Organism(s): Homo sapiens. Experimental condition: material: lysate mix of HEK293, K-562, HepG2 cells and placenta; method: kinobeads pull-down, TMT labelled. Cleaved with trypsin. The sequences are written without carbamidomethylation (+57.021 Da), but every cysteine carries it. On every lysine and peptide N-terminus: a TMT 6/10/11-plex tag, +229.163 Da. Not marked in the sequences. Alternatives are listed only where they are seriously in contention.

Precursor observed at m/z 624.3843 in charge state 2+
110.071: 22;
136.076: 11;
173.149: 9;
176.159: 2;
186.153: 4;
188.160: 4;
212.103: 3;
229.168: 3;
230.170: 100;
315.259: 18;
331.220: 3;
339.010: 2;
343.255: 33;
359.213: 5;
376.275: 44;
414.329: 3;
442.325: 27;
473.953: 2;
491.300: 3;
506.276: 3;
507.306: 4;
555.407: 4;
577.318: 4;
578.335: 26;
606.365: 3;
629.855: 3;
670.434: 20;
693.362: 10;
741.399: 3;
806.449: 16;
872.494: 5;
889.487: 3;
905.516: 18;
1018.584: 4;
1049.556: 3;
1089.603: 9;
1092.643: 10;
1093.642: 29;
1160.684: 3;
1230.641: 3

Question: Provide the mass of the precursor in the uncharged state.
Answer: 1246.754 Da = 2 × (m/z − 1.00728).

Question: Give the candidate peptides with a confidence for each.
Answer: LVLDSDK
Confidence: 99%

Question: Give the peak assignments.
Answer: cleaved tag at 230.170, y1 at 376.275, b1 at 343.255, b2 at 442.325, y3 at 578.335, b4 at 670.434, a1 at 315.259, y6 at 905.516, y5 at 806.449, y4 at 693.362, b6 at 872.494, b3 at 555.407, y2 at 491.300, a2 at 414.329

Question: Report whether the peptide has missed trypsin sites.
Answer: The peptide contains none.

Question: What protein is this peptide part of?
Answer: Mitogen-activated protein kinase 14 (MAPK14, Q16539), residues 289 to 295; it is shared, with other genes numbering 1.

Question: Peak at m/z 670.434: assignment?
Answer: It is b4 at m/z 670.434: the first 4 residues (LVLD), charge 1+.

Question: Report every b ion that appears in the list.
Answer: b1, b2, b3, b4 and b6.